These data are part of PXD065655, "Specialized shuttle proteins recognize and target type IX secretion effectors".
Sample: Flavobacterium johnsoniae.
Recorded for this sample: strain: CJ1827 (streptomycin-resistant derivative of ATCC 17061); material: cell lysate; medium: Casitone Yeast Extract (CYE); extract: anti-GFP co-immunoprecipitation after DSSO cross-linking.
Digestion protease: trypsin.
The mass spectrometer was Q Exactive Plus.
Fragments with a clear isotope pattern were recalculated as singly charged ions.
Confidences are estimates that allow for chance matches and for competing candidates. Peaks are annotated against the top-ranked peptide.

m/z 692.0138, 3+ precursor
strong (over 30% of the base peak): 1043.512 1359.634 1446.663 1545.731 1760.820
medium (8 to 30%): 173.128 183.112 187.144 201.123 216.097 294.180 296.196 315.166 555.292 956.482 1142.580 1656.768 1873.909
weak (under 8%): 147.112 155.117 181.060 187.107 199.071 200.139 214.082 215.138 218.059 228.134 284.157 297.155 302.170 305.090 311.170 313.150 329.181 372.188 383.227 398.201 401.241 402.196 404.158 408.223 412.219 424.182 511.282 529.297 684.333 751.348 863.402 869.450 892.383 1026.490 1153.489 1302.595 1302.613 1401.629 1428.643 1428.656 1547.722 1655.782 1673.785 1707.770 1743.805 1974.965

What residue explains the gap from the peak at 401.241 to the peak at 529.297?
Observed 128.056, residue mass 128.059, matched to glutamine (Q).

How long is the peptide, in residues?
A total of 18 residues.

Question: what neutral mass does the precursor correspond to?
Neutral mass = 3 × (m/z − 1.00728) = 2073.020 Da.

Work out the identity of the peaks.
147.112: y1
294.180: y2
408.223: y3
555.292: y4
684.333: y5
869.450: y6
956.482: y7
1043.512: y8
1142.580: y9
1302.613: y10
1359.634: y11
1446.663: y12
1545.731: y13
1673.785: y14
1760.820: y15
1873.909: y16
1974.965: y17
201.123: b2
401.241: b4
529.297: b5
1026.490: y8-NH3
1428.656: y12-H2O
1655.782: y14-H2O
1656.768: y14-NH3
1743.805: y15-NH3
183.112: b2-H2O
296.196: b3-H2O
383.227: b4-H2O
511.282: b5-H2O
173.128: a2
187.107: int VS
187.144: int TI-CO
200.139: int QV-CO
215.138: int TI
216.097: int SQ
218.059: int GC(+57.02)
228.134: int QV
284.157: int TIS-H2O
297.155: int K(+57.02)E-H2O
302.170: int TIS
305.090: int SGC(+57.02)
311.170: int ISQ-H2O
315.166: int K(+57.02)E
329.181: int ISQ
372.188: int QVSG
402.196: int SK(+57.02)E
404.158: int VSGC(+57.02)

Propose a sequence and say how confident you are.
  VTISQVSGC(+57.02)VSSK(+57.02)EFNFK 90%

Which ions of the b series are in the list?
b2, b4 and b5.